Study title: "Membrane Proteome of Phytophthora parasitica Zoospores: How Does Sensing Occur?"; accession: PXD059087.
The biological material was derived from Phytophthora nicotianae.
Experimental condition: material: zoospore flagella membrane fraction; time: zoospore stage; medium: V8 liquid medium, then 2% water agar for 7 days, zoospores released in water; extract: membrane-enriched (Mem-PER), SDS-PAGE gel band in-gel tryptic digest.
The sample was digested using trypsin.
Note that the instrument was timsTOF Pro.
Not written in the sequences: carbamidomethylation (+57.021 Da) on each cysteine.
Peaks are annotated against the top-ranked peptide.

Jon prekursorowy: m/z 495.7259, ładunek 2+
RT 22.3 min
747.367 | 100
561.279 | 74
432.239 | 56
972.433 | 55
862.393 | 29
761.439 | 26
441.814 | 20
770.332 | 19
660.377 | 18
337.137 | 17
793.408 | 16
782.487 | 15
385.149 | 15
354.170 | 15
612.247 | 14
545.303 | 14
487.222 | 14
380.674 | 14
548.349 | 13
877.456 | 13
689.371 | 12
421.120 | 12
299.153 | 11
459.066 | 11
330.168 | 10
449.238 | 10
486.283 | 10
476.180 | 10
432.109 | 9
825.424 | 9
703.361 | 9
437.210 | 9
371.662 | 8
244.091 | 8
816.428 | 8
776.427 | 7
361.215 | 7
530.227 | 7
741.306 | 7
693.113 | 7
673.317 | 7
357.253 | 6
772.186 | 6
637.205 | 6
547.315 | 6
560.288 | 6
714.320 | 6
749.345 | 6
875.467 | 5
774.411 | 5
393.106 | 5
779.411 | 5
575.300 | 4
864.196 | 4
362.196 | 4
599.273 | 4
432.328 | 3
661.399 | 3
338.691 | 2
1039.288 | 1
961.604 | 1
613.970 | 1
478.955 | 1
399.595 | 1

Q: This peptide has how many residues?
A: Peptide length = 7 residues.

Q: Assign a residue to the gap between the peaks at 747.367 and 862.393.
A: The residue mass of aspartate (D) is 115.027, which matches the gap of 115.026.

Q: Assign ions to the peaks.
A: 747.367: y5; 561.279: y4; 432.239: y3; 862.393: y6; 612.247: b5-H2O; 487.222: prec-NH3^2+; 244.091: b2

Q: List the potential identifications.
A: QDWEAWR
Probability correct: 0.90
Could also be: none in contention

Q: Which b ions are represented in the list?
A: b2.